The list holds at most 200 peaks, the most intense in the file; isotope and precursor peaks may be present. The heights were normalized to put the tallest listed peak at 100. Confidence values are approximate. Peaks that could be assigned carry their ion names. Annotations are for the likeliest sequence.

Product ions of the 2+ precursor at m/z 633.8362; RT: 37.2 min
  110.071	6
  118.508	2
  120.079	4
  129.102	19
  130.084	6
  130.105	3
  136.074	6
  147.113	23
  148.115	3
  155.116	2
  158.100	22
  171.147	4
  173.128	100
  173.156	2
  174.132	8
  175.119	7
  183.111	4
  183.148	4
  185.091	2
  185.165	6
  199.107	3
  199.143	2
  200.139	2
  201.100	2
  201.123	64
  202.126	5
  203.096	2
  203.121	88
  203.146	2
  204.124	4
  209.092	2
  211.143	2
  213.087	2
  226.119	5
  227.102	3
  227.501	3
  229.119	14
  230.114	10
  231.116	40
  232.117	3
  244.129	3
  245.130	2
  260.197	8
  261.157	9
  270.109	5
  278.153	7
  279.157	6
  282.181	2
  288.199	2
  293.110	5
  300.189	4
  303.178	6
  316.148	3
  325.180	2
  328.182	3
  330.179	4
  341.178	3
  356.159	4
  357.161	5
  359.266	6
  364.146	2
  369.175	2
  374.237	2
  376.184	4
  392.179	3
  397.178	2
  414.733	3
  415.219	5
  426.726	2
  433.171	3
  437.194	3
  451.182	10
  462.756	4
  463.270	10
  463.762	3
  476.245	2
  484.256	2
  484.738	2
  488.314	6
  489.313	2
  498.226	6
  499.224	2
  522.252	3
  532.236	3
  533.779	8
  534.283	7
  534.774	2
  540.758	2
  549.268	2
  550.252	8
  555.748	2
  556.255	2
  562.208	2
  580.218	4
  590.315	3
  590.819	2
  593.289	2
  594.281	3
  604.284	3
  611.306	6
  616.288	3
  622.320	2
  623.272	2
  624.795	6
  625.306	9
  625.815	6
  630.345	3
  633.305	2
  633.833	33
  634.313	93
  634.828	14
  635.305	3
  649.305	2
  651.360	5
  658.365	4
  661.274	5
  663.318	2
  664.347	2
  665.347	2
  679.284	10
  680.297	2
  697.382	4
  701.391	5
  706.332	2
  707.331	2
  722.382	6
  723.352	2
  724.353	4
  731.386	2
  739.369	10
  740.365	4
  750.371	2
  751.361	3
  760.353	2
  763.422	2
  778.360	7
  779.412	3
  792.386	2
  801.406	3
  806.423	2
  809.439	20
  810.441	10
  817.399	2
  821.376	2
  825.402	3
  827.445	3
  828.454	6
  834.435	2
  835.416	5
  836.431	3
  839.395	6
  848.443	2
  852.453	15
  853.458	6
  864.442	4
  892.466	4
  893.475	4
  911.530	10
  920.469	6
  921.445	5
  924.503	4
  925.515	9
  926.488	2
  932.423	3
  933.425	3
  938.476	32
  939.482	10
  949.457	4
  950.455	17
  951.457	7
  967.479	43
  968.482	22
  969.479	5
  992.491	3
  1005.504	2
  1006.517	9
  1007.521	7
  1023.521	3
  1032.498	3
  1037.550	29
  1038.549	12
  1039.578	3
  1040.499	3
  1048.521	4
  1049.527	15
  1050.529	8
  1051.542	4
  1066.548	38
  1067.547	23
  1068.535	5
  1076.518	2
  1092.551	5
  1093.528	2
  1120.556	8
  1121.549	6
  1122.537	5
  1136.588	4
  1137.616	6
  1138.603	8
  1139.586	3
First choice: none found

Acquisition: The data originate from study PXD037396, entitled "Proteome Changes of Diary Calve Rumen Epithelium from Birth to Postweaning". The sample originates from Bos taurus. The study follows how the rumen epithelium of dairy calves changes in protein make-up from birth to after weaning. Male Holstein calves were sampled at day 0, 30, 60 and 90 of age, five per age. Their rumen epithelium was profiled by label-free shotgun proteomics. Recorded for this sample: strain: Holstein; material: rumen epithelium. The digest was prepared with trypsin. Spectra were recorded on Q Exactive HF using HCD fragmentation.